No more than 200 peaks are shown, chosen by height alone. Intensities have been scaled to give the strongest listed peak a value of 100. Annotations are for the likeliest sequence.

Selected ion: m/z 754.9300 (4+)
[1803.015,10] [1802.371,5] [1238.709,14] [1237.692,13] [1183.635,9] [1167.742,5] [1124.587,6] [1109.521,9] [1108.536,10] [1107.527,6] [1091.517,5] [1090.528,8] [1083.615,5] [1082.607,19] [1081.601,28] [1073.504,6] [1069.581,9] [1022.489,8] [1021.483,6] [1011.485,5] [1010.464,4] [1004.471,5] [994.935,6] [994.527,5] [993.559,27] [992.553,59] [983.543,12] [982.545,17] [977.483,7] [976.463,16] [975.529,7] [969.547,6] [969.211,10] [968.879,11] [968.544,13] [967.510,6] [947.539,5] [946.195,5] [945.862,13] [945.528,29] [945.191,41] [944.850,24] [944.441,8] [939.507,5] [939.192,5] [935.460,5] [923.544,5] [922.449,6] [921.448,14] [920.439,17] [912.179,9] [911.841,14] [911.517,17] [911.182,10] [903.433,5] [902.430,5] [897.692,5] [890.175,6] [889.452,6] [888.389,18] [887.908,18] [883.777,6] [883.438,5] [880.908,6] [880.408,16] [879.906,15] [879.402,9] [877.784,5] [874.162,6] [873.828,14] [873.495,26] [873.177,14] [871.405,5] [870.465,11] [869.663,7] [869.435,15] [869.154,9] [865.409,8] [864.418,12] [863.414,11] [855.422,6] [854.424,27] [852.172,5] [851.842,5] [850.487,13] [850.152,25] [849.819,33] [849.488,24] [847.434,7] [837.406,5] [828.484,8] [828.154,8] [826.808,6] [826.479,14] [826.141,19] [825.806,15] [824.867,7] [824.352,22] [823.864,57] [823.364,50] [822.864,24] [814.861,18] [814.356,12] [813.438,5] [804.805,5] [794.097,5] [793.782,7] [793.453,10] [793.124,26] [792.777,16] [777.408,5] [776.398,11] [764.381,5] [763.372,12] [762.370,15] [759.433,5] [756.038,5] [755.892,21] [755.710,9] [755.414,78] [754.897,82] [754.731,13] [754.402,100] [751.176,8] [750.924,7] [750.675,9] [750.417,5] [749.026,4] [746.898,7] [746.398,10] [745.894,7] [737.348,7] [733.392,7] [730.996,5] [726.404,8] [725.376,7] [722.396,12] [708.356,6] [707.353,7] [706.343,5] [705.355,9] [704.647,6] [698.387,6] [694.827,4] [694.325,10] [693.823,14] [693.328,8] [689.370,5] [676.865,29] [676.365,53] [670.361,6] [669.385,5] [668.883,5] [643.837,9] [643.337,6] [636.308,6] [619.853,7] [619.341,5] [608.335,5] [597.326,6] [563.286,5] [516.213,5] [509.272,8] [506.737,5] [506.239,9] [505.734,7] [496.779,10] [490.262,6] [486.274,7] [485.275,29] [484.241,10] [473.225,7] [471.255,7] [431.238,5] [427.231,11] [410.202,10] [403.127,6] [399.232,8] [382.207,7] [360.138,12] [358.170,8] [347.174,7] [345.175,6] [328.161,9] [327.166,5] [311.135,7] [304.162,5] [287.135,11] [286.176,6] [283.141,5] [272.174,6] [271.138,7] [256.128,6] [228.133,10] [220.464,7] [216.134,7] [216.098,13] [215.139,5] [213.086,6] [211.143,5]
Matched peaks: y11 992.553; y28^3+ M+1 945.191; y25^3+ M+1 849.819; y5 485.275; y28^3+ M+2 945.528; y11 M+1 993.559; y25^3+ M+2 850.152; y28^3+ 944.850; y25^3+ 849.488; y24^3+ M+1 826.141; y27^3+ M+1 911.517; y23^3+ 792.777; y24^3+ 825.806; y26^3+ 873.177; y24^3+ M+2 826.479; y25^3+ M+3 850.487; y29^3+ 968.544; y28^3+ M+3 945.862; ATN internal 287.135; y29^3+ M+1 968.879; y27^3+ 911.182; y11^2+ 496.779; y29^3+ M+2 969.211; precursor-NH3^4+ 750.675; ATNA internal 358.170; y15^2+ 726.404; precursor-NH3^4+ M+2 751.176; b4-H2O 382.207; precursor-NH3^4+ M+1 750.924; b8-NH3 725.376; y5 M+1 486.274; y11-NH3 975.529; M[Oxidation]AK internal 347.174; b5 471.255; b3 286.176; y29^3+ M+3 969.547; y24^3+ M+3 826.808; precursor-H2O^4+ 750.417; PAGG internal 283.141
Match: LATNAAVTVLRVDQIIM[Oxidation]AKPAGGPKPPSGK
Confidence: highly likely, 90%
Alternatives: none in contention
Monoisotopic mass: 3015.6903 Da | Precursor error: +0.2 ppm | Explained intensity: 25% | Backbone bonds with an ion: 10 of 29 | Source protein: T-complex protein 1 subunit theta (CCT8, P50990) | Location: 510-539 | Taxon: Homo sapiens | Precursor neutral mass: 3015.691 Da | Residues whose order the peaks leave open: T8-I15, I16-K19, P20-K25, P26-K30
Probable second peptide in the scan: SLGHSRGEADLFDSGDIFSTGTGSQSVER/4 at m/z 753.85, with y2 304.162; y4 490.262; y6 705.355; y7 762.370; y9 920.439; b10 1010.464

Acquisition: The sample was sourced from Homo sapiens. The sample: strain: HEK293; material: cell lysate; extract: GFP-Trap affinity pull-down. The proteins were cleaved with trypsin. Instrument used: Q Exactive HF-X. Fragmentation used: HCD.